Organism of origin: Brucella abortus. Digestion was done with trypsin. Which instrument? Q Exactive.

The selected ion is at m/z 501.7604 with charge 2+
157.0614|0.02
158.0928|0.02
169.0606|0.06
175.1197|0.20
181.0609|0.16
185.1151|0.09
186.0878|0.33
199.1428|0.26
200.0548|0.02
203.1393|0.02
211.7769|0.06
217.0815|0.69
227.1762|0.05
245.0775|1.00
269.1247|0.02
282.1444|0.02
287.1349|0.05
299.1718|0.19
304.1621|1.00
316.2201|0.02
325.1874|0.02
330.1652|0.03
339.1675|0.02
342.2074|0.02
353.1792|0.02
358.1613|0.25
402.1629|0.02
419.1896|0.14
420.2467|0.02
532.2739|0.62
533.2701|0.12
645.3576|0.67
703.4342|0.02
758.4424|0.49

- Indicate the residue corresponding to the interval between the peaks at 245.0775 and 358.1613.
  Measured gap 113.0838 versus residue mass 113.0841: a match to leucine or isoleucine (L/I).

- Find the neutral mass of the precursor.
  Applying (m/z − 1.00728) × 2 yields 1001.506 Da.

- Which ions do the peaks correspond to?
  175.12,y1
304.16,y2
419.19,y3
532.27,y4
645.36,y5
758.44,y6
245.08,b2
358.16,b3
158.09,y1-17
287.13,y2-17
402.16,y3-17
217.08,a2
330.17,a3
227.18,LI internal

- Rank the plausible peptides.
  1. DELIIDER | near certain, 99%